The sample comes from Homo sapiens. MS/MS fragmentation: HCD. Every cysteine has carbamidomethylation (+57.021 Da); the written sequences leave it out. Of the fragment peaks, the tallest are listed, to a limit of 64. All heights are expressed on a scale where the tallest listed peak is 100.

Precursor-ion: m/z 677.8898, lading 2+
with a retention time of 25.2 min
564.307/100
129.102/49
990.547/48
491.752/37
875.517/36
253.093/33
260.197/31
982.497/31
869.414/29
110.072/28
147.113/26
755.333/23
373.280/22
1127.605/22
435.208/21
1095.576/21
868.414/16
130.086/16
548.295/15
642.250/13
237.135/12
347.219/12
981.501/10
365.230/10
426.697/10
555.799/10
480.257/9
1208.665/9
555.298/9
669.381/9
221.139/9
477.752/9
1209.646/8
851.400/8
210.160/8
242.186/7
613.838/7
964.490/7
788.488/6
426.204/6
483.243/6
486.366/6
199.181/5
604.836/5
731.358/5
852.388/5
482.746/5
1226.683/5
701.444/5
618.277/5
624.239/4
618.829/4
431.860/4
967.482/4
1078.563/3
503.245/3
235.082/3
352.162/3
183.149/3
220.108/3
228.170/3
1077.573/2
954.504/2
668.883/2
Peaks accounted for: Imm-H = 110.072; y1-H2O = 129.102; y1-NH3 = 130.086; y1 = 147.113; b2-H2O = 210.160; b2 = 228.170; int(VH) = 237.135; y2-H2O = 242.186; int(HD) = 253.093; y2 = 260.197; b3-H2O = 347.219; int(VHD) = 352.162; b3 = 365.230; y3 = 373.280; b8-H2O++ = 426.204; b8-NH3++ = 426.697; b8++ = 435.208; b4 = 480.257; b9-H2O++ = 482.746; b9-NH3++ = 483.243; y4 = 486.366; b9++ = 491.752; b10++ = 548.295; y10-H2O++ = 555.298; y10-H2O++ 13C = 555.799; y10++ = 564.307; b11++ = 604.836; y11++ = 613.838; prec-H2O++ = 668.883; prec-NH3++ = 669.381; y7 = 788.488; b8-H2O = 851.400; b8-NH3 = 852.388; b8 = 869.414; y8 = 875.517; a9 = 954.504; b9-H2O = 964.490; b9 = 982.497; y9 = 990.547; b10-H2O = 1077.573; b10-NH3 = 1078.563; b10 = 1095.576; y10 = 1127.605; b11 = 1208.665; y11-NH3 = 1209.646; y11 = 1226.683
ID: KVHDSSSQILLK
How sure: 0.99
PTMs: none; Monoisotopic mass: 1353.7616 Da; Mass error: +2.5 ppm; Intensity explained: 86%; Source protein: Cation channel sperm-associated protein 4 (CATSPER4, Q7RTX7); Protein's organism: Homo sapiens; Measured neutral mass: 1353.765 Da; Residues the ladder does not order: S6-Q8